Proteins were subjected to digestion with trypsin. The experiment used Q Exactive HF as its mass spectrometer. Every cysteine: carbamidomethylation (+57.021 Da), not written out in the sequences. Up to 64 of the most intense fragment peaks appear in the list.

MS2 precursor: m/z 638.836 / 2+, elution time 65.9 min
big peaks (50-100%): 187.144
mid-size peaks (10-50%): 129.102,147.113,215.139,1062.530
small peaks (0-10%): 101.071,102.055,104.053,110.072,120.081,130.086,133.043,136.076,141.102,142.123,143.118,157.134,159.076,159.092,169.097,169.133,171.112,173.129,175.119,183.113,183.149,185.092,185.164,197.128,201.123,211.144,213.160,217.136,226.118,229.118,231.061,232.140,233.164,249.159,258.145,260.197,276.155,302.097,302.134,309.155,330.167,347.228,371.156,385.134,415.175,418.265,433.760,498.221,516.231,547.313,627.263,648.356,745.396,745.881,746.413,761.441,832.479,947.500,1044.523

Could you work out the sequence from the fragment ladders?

Precursor neutral mass is 1275.657 Da (m/z 638.836, charge state 2+).

Here is the y series, read from the C-terminus and starting from water plus a proton (19.018):
y1 147.113: +128.095 = K
y2 260.197: +113.084 = L/I
y3 347.228: +87.031 = S
y4 418.265: +71.037 = A
y5 547.313: +129.048 = E
y6 648.356: +101.043 = T
y7 761.441: +113.085 = L/I
y8 832.479: +71.038 = A
y9 947.500: +115.021 = D
y10 1062.530: +115.030 = D
From the last y ion to the whole peptide (MH+): 214.13 = a gap consistent with L/I + T

In the b series, reading runs from the N-terminus and begins at a proton (1.007):
b2 215.139: +214.132 = a gap consistent with L/I + T
b3 330.167: +115.028 = D
b? 516.231: +186.064 = a gap consistent with W, or A + D, or E + G

Sequence with mass gaps: [214.132]DDALTEASLK. Each L may be isoleucine.

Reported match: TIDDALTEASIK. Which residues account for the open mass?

- TI: calculated 214.132, observed 214.132
Calculated mass 1275.656 Da; observed 1275.657 Da.

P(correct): 99%
Peak assignments: Imm-E at 102.06, y1-18 at 129.10, y1-17 at 130.09, y1 at 147.11, internal AS at 159.08, internal SI-28 at 173.13, internal SI-18 at 183.11, a2 at 187.14, b2-18 at 197.13, internal SI at 201.12, b2 at 215.14, internal ID at 229.12, internal DD at 231.06, y2 at 260.20, internal DDA at 302.10, internal TEA at 302.13, b3 at 330.17, y3 at 347.23, y4 at 418.27, b5-18 at 498.22, b5 at 516.23, y5 at 547.31, y6 at 648.36, y7 at 761.44, y8 at 832.48, y9 at 947.50, y10-18 at 1044.52, y10 at 1062.53